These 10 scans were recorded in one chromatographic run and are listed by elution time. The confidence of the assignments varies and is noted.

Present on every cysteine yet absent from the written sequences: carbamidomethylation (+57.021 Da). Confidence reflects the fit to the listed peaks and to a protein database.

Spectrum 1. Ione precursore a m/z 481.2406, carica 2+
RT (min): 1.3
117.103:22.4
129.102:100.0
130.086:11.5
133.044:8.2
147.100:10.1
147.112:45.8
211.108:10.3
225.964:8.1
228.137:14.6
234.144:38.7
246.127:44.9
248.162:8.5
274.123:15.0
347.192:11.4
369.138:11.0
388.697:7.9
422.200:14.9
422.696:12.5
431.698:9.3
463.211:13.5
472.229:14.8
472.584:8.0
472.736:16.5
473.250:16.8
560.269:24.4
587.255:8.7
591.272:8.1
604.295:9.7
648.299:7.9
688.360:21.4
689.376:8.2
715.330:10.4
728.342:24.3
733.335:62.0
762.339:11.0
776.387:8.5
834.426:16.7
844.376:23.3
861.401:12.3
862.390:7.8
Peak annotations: y1-H2O = 129.10, y1 = 147.11, a2 = 246.13, y2 = 234.14, y5 = 560.27, b6 = 728.34, y6 = 688.36, p-NH3++ = 472.74, b2 = 274.12, p-H2O++ = 472.23, y4 = 463.21, y1-NH3 = 130.09, a1 = 133.04
What it could be:
* CIKPNDSK: probable
Modifications: only the fixed ones
Elemental formula: C39H68N12O14S
Explained intensity: 51%
Measured neutral mass: 960.467 Da

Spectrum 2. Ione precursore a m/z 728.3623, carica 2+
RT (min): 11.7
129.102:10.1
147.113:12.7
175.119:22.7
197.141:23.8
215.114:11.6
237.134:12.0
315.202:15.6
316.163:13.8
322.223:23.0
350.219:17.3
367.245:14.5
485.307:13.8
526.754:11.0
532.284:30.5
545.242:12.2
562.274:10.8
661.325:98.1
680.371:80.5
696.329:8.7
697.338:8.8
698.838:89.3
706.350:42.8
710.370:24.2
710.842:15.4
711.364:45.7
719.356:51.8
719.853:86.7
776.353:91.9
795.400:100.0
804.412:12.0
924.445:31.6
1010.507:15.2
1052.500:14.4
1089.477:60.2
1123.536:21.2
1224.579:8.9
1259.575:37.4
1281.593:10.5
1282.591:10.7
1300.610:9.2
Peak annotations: none made
What it could be: no confident match
Measured neutral mass: 1454.710 Da

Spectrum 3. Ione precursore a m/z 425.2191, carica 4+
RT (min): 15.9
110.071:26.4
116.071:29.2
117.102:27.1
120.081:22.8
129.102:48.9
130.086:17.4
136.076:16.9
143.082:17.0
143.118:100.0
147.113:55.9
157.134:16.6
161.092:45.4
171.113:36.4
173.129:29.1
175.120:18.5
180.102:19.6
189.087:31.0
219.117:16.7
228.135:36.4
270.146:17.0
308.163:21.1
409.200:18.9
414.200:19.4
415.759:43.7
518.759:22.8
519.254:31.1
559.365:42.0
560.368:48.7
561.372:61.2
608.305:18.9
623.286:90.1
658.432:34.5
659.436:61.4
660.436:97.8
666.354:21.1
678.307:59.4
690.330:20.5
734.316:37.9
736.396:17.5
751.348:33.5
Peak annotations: y8-NH3++ = 519.25, Imm-H = 110.07, y8-H2O++ = 518.76, y5 = 690.33, y6++ = 414.20, y3-NH3 = 409.20, y1 = 175.12, Imm-Y = 136.08
What it could be:
* IM(ox)VNGIQVHTYNHR: uncertain
Measured neutral mass: 1696.847 Da

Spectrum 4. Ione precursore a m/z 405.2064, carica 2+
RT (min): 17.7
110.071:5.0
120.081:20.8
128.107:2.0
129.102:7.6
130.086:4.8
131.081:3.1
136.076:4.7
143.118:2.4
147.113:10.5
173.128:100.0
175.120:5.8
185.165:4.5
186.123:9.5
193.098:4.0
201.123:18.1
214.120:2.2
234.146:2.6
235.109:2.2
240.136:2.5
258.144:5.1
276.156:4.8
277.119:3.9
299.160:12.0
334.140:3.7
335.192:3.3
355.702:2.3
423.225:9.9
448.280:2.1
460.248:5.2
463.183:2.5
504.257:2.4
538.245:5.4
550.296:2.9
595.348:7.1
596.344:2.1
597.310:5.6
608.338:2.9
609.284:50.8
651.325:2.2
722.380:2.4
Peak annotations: a2 = 173.13, y5 = 609.28, Imm-F = 120.08, b2 = 201.12, y1 = 147.11, y3 = 423.23, y1-H2O = 129.10, y4 = 538.25, y2-H2O = 258.14, y1-NH3 = 130.09, y2 = 276.16, internal FE = 277.12, internal ADF = 334.14, internal ADFE = 463.18, y6 = 722.38
What it could be:
* SLADFEK: probable
Modifications: none
Elemental formula: C36H56N8O13
Explained intensity: 71%
Measured neutral mass: 808.398 Da

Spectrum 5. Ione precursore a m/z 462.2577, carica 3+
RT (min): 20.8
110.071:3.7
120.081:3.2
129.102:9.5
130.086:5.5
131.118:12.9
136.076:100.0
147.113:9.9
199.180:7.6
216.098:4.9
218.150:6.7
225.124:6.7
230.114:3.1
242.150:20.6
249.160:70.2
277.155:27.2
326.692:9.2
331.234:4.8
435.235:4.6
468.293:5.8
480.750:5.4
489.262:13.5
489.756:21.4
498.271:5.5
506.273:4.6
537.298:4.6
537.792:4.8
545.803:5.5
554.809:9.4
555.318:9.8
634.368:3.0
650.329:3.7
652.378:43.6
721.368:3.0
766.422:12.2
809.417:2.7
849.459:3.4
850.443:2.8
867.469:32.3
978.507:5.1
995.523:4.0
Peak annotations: none made
What it could be: unidentified
Measured neutral mass: 1383.751 Da

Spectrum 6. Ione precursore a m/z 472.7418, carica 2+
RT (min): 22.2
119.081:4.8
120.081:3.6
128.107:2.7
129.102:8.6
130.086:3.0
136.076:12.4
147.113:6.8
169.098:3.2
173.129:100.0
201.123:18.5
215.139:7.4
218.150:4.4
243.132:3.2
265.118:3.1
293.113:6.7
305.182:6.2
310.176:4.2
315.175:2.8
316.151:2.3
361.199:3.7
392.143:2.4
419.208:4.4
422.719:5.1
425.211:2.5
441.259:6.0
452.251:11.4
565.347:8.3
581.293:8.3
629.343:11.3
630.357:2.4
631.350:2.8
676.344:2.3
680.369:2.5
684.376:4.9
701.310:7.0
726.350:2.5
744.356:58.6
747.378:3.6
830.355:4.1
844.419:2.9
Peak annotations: a2 = 173.13, y6 = 744.36, b2 = 201.12, Imm-Y = 136.08, y4 = 452.25, y1-H2O = 129.10, y5 = 581.29, y1 = 147.11, internal YE = 293.11, y3 = 305.18, y2 = 218.15, Imm-F = 120.08, internal YE-CO = 265.12, y1-NH3 = 130.09, y6-H2O = 726.35
What it could be:
* SIYEFSAK: probable
Modifications: none
Elemental formula: C44H65N9O14
Explained intensity: 70%
Measured neutral mass: 943.469 Da

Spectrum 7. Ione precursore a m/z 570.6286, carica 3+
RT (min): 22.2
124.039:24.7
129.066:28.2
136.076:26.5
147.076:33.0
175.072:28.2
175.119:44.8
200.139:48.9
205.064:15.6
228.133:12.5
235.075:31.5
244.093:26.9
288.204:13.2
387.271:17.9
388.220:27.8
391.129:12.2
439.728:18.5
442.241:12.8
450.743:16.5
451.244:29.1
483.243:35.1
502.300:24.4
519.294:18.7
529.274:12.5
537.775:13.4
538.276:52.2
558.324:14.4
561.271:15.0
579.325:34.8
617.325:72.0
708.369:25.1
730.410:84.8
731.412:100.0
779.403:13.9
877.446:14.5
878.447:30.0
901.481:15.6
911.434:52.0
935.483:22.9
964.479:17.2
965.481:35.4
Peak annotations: y1 = 175.12, y8 M+1 = 965.48, y4 = 579.33, Imm-Y = 136.08, y5 = 708.37, b4 = 519.29, y8 = 964.48, y6 = 779.40
What it could be:
* KNLYPEANAEYLQR via the M+1 peak: probable
Modifications: none
Elemental formula: C76H117N21O24
Explained intensity: 18%
Measured neutral mass: 1708.864 Da (M+1 peak)
Probably mixed in: SSSM(ox)LDDVIR [z=2] - b2 = 175.07, y2 = 288.20, y3 = 387.27, y4 = 502.30, y5 = 617.33, y6 = 730.41, y7 = 877.45

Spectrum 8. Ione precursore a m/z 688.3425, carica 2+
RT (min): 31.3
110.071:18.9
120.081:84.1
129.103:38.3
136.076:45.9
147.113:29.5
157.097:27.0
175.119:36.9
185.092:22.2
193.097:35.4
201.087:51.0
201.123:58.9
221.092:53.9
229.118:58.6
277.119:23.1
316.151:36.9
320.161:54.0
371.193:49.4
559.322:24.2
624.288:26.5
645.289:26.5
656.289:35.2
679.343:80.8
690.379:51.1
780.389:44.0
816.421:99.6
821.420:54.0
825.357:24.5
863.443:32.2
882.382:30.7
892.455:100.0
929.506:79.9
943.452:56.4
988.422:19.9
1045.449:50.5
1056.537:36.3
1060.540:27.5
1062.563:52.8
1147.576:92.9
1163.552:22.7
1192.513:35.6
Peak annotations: y7 = 816.42, y10 = 1147.58, p-H2O++ = 679.34, y8 = 929.51, a2 = 201.12, b2 = 229.12, internal LQE = 371.19, y1 = 175.12, b3 = 316.15, y9 = 1060.54, y5 = 559.32
What it could be:
* VESMLQEEAAIR: favoured
* GYVLYTPSQYGK: outside chance
Measured neutral mass: 1374.670 Da

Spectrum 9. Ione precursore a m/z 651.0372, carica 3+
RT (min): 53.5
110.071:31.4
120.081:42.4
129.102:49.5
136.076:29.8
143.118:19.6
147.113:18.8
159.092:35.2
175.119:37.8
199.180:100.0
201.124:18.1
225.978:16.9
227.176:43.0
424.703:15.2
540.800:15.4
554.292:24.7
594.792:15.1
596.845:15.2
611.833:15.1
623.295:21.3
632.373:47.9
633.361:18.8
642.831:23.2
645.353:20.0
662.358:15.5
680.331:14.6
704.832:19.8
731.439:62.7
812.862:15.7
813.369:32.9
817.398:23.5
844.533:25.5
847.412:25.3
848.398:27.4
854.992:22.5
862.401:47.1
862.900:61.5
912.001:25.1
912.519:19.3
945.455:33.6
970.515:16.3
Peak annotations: y7 = 731.44, y6 = 632.37, y1 = 175.12, Imm-H = 110.07, y8 = 844.53, y17++ = 912.00, b10++ = 554.29, p-NH3+++ = 645.35, b9 = 970.52
What it could be:
* KDLENLGLSHLVGSSLLR: probable
Modifications: none
Elemental formula: C85H147N25O27
Explained intensity: 25%
Measured neutral mass: 1950.090 Da

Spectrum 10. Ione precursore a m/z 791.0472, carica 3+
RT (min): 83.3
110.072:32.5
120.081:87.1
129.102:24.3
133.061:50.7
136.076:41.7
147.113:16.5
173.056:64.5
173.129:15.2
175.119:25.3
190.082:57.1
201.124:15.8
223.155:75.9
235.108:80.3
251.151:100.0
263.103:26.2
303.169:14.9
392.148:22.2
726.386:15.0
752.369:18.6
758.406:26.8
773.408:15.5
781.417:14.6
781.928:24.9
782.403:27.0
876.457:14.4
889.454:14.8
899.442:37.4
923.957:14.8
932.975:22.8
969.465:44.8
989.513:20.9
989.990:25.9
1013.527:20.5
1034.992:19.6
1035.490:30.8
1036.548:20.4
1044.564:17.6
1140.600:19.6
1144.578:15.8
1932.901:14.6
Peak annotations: none made
What it could be: no reliable match
Measured neutral mass: 2370.120 Da

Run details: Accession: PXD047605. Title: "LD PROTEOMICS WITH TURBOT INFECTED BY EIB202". The sample was obtained from Scophthalmus maximus. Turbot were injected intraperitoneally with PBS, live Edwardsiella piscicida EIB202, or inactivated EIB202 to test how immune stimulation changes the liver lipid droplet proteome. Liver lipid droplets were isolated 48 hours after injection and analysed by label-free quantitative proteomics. Sample details: material: liver lipid droplets; time: 48 hours post-injection; treatment: PBS injection (control). Cleaved with trypsin. Fragment spectra were generated by HCD and measured on Q Exactive HF.